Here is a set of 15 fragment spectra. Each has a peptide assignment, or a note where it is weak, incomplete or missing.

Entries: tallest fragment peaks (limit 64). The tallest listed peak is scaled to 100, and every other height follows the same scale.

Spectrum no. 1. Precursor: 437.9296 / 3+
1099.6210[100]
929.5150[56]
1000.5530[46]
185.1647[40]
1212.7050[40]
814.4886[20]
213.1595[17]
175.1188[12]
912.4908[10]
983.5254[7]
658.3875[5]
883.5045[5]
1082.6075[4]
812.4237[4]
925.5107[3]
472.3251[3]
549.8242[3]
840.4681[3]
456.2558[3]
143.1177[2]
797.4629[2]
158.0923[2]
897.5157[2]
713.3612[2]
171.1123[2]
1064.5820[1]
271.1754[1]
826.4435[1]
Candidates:
- VIVLQKINDNR - 90%
Labelled peaks: 158.0923 -> y1-NH3, 175.1188 -> y1, 185.1647 -> a2, 213.1595 -> b2, 983.5254 -> y8-NH3, 1000.5530 -> y8, 1099.6210 -> y9, 1212.7050 -> y10

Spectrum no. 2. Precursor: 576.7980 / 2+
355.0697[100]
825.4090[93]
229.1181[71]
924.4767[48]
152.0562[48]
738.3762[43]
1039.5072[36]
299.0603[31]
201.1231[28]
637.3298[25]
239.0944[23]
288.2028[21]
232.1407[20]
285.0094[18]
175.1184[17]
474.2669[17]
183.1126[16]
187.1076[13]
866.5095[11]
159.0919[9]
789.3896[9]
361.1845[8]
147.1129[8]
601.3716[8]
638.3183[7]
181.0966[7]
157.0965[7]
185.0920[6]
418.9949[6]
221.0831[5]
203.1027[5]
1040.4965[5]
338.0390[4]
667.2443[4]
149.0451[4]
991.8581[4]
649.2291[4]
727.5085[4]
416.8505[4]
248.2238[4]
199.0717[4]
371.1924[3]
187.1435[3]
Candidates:
- IDVSTYIEGR - 99%
Labelled peaks: 175.1184 -> y1, 187.1076 -> int. VS, 201.1231 -> a2, 229.1181 -> b2, 232.1407 -> y2, 361.1845 -> y3, 474.2669 -> y4, 637.3298 -> y5, 738.3762 -> y6, 825.4090 -> y7, 924.4767 -> y8, 1039.5072 -> y9

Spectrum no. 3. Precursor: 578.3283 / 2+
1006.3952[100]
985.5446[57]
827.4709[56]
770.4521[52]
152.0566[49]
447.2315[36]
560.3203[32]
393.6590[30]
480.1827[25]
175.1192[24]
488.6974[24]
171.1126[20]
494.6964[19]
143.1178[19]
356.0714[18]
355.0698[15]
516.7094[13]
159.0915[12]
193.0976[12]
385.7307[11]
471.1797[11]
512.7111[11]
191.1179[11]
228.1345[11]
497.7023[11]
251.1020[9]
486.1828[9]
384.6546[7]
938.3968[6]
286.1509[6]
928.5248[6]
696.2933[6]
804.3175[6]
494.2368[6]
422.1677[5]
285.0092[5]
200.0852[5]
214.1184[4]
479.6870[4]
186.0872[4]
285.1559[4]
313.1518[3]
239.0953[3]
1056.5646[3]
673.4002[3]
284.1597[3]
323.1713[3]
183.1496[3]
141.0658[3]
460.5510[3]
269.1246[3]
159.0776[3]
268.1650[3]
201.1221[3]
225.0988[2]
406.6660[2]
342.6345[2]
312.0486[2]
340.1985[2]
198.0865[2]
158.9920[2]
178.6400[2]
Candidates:
- VAGTGPILGNTR - 99%
Labelled peaks: 141.0658 -> int. GT-H2O, 143.1178 -> a2, 159.0776 -> int. GT, 171.1126 -> b2, 175.1192 -> y1, 228.1345 -> b3, 268.1650 -> int. GPI, 285.1559 -> int. LGN, 313.1518 -> int. GTGP, 385.7307 -> y7^2, 447.2315 -> y4, 560.3203 -> y5, 673.4002 -> y6, 770.4521 -> y7, 827.4709 -> y8, 928.5248 -> y9, 985.5446 -> y10

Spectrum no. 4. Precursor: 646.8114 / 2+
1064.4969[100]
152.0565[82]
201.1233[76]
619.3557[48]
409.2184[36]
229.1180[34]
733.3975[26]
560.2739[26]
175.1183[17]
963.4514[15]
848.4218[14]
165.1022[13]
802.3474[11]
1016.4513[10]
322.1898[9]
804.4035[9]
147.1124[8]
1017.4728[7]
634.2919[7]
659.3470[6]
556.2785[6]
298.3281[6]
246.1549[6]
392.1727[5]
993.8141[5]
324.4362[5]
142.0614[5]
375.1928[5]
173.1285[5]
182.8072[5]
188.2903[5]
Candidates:
- VETDDNPLSFR - 99%
Labelled peaks: 175.1183 -> y1, 201.1233 -> a2, 229.1180 -> b2, 322.1898 -> y2, 409.2184 -> y3, 619.3557 -> y5, 733.3975 -> y6, 848.4218 -> y7, 963.4514 -> y8, 1064.4969 -> y9

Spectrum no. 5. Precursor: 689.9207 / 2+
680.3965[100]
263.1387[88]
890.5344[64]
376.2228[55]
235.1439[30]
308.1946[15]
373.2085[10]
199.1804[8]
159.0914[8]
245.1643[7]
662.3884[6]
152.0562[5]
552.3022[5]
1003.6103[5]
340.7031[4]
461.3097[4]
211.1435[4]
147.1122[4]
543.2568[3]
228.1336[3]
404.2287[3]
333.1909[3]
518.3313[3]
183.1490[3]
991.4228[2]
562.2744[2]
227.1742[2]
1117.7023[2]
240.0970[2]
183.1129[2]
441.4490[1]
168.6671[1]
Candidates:
- YVLIPIPPLPEK - 99%
Labelled peaks: 147.1122 -> y1, 183.1490 -> int. IP-CO, 199.1804 -> int. LI-CO, 211.1435 -> int. IP, 227.1742 -> int. LI, 235.1439 -> a2, 263.1387 -> b2, 308.1946 -> int. PIP, 340.7031 -> y6^2, 373.2085 -> y3, 376.2228 -> b3, 518.3313 -> int. PIPPL, 662.3884 -> y6-H2O, 680.3965 -> y6, 890.5344 -> y8, 1003.6103 -> y9

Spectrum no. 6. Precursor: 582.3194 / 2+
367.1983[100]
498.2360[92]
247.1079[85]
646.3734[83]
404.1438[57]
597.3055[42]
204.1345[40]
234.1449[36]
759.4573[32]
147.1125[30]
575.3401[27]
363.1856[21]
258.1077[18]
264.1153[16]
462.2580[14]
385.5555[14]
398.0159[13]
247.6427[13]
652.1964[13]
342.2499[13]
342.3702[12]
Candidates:
- GAEFLALVESK - 99%
Labelled peaks: 147.1125 -> y1, 234.1449 -> y2, 258.1077 -> b3, 363.1856 -> y3, 462.2580 -> y4, 575.3401 -> y5, 646.3734 -> y6, 759.4573 -> y7

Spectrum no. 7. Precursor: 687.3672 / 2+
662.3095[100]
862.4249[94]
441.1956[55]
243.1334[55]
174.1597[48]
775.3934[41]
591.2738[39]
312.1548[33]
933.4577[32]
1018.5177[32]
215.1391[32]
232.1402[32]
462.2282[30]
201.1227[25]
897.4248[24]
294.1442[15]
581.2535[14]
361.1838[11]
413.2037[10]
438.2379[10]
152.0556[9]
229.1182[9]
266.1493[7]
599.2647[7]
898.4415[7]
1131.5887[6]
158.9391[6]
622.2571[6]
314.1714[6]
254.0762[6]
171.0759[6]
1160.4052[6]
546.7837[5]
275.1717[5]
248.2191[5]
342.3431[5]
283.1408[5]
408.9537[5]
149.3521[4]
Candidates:
- ELLSTLNELEGR - 90%
Labelled peaks: 215.1391 -> a2, 232.1402 -> y2, 243.1334 -> b2, 361.1838 -> y3, 1018.5177 -> y9, 1131.5887 -> y10

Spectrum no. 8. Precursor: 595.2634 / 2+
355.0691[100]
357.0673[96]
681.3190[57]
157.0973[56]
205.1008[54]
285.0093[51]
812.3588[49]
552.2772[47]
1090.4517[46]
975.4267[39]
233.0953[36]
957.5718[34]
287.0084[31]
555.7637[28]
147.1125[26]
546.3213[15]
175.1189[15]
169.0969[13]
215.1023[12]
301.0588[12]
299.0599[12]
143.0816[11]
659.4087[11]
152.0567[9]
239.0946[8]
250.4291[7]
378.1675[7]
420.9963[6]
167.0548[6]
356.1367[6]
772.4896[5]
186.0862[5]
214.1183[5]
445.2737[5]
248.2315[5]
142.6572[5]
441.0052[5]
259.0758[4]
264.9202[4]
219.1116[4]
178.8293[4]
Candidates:
- VDYMEFTER - 99%
Labelled peaks: 175.1189 -> y1, 215.1023 -> b2, 378.1675 -> b3, 552.2772 -> y4, 681.3190 -> y5, 812.3588 -> y6, 975.4267 -> y7, 1090.4517 -> y8

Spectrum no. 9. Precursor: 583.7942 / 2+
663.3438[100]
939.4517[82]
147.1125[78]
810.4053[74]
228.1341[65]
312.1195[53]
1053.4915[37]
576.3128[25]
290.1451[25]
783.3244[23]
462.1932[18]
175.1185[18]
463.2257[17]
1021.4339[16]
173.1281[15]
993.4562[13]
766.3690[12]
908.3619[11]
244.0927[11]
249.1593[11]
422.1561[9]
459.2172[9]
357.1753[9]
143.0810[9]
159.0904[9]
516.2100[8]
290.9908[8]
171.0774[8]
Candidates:
- INEFSLNSSR - 99%
Labelled peaks: 175.1185 -> y1, 228.1341 -> b2, 244.0927 -> int. NE, 357.1753 -> b3, 463.2257 -> y4, 576.3128 -> y5, 663.3438 -> y6, 810.4053 -> y7, 939.4517 -> y8, 1053.4915 -> y9

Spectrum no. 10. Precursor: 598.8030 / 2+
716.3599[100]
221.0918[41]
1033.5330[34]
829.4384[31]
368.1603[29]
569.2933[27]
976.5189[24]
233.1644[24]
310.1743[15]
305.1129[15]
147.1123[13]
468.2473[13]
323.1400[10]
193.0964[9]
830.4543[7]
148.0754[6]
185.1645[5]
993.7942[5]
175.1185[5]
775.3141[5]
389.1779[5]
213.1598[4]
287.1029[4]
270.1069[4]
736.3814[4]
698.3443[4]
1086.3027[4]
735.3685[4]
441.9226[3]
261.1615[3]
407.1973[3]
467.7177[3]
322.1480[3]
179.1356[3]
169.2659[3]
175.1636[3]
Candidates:
- YGFIFTGTYK - 99%
Labelled peaks: 147.1123 -> y1, 193.0964 -> a2, 221.0918 -> b2, 233.1644 -> int. FI-CO, 261.1615 -> int. FI, 310.1743 -> y2, 368.1603 -> b3, 468.2473 -> y4, 569.2933 -> y5, 698.3443 -> y6-H2O, 716.3599 -> y6, 829.4384 -> y7, 976.5189 -> y8, 1033.5330 -> y9

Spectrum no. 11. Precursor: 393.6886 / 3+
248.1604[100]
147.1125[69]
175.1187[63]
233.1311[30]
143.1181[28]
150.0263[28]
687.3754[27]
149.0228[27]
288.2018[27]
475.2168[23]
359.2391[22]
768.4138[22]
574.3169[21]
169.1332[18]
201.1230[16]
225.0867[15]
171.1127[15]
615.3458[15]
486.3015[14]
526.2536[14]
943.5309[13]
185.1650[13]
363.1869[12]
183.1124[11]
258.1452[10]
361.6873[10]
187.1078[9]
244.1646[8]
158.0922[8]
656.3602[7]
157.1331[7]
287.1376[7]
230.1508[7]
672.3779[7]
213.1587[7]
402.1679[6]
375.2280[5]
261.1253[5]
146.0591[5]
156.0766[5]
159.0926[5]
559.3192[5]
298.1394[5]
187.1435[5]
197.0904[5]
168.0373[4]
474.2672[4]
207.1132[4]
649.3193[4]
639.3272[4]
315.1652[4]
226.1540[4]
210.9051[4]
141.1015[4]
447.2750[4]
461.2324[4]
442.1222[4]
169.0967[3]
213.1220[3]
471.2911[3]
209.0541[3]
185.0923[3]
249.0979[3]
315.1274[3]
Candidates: no peptide assigned

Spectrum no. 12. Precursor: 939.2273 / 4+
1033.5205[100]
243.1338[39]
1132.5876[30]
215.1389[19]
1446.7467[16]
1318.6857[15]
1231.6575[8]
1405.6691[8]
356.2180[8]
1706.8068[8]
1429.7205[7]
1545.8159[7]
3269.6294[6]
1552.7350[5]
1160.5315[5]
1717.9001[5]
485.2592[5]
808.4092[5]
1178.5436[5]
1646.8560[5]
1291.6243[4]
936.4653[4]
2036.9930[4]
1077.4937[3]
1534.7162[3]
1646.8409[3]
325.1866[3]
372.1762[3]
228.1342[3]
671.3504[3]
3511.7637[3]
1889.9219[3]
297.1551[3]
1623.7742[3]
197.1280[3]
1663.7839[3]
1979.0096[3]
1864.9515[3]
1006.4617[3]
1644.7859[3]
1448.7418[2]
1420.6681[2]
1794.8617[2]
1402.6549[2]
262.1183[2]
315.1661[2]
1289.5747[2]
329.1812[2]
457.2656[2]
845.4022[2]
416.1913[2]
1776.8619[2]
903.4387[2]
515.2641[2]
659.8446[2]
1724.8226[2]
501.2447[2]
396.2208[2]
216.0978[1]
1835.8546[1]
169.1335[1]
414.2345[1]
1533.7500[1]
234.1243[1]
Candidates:
- LEIEPVQVSHDQDATLNFATVQSVVPGAHGLYYR - 99%
Labelled peaks: 169.1335 -> int. PV-CO, 197.1280 -> int. PV, 215.1389 -> a2, 216.0978 -> int. QS, 228.1342 -> int. VQ, 234.1243 -> int. NF-CO, 243.1338 -> b2, 262.1183 -> int. NF, 297.1551 -> int. QVS-H2O, 315.1661 -> int. QVS, 325.1866 -> int. PVQ, 329.1812 -> int. TLN, 356.2180 -> b3, 372.1762 -> int. EIE, 414.2345 -> int. VQVS, 457.2656 -> a4, 485.2592 -> b4, 501.2447 -> y3, 659.8446 -> y12^2, 671.3504 -> y5, 808.4092 -> y6, 936.4653 -> y8, 1033.5205 -> y9, 1231.6575 -> y11, 1318.6857 -> y12, 1429.7205 -> y13-NH3, 1446.7467 -> y13, 1533.7500 -> b29-NH3^2, 1545.8159 -> y14, 1644.7859 -> b15-H2O, 1646.8560 -> y15, 1717.9001 -> y16, 1889.9219 -> b17, 1979.0096 -> y18, 2036.9930 -> b18, 3269.6294 -> y30, 3511.7637 -> y32

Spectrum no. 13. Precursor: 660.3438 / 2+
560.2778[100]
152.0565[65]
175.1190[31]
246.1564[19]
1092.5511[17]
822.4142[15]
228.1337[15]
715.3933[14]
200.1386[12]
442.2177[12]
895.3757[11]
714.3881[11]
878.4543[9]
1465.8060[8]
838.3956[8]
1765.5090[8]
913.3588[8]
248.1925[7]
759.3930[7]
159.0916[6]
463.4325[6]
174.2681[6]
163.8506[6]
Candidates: no reliable match

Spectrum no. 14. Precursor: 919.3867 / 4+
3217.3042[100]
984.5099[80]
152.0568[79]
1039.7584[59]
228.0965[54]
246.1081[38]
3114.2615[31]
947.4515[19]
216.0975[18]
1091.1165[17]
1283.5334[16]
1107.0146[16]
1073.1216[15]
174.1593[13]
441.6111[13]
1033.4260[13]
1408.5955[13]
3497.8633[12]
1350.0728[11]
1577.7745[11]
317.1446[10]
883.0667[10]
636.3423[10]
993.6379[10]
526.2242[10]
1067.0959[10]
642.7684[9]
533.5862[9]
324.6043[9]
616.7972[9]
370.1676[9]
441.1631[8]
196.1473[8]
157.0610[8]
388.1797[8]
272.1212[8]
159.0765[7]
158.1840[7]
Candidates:
- SSAAAATGEDDDEDEWMDHQQLASDMREEHGIK - 60%
- something unlisted - 40%
Labelled peaks: 157.0610 -> b2-H2O, 228.0965 -> b3-H2O, 246.1081 -> b3, 317.1446 -> b4, 370.1676 -> b5-H2O, 388.1797 -> b5, 947.4515 -> y16^2, 1350.0728 -> y22^2

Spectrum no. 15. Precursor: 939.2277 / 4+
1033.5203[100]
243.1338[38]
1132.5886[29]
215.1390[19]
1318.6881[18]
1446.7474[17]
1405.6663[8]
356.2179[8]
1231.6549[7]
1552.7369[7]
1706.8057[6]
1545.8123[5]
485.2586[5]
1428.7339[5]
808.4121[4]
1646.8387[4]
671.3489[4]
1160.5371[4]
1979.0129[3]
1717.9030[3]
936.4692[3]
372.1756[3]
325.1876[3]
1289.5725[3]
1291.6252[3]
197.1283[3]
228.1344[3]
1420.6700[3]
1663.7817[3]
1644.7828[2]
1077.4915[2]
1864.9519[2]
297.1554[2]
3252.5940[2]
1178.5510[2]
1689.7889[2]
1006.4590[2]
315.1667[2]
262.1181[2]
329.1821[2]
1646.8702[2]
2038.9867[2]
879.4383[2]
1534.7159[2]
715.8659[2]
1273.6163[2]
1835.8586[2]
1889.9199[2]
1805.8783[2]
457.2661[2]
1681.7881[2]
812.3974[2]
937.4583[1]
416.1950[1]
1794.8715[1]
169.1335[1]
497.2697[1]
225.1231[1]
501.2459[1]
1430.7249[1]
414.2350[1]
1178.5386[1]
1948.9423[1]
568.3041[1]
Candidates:
- LEIEPVQVSHDQDATLNFATVQSVVPGAHGLYYR - 99%
Labelled peaks: 169.1335 -> int. PV-CO, 197.1283 -> int. PV, 215.1390 -> a2, 225.1231 -> b2-H2O, 228.1344 -> int. VQ, 243.1338 -> b2, 262.1181 -> int. NF, 297.1554 -> int. QVS-H2O, 315.1667 -> int. QVS, 325.1876 -> int. PVQ, 329.1821 -> int. TLN, 356.2179 -> b3, 372.1756 -> int. EIE, 414.2350 -> int. VQVS, 457.2661 -> a4, 485.2586 -> b4, 501.2459 -> y3, 671.3489 -> y5, 808.4121 -> y6, 879.4383 -> y7, 936.4692 -> y8, 1033.5203 -> y9, 1132.5886 -> b10, 1231.6549 -> y11, 1318.6881 -> y12, 1428.7339 -> y13-H2O, 1446.7474 -> y13, 1545.8123 -> y14, 1644.7828 -> b15-H2O, 1646.8702 -> y15, 1717.9030 -> y16, 1864.9519 -> y17, 1889.9199 -> b17, 1979.0129 -> y18, 3252.5940 -> y30-NH3

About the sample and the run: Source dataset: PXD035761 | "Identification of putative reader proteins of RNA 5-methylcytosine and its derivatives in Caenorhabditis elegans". The sample under study is from Caenorhabditis elegans. Enzyme: trypsin. Source instrument: Q Exactive. Fragment m/z values are singly charged equivalents where a charge could be assigned, and as recorded otherwise.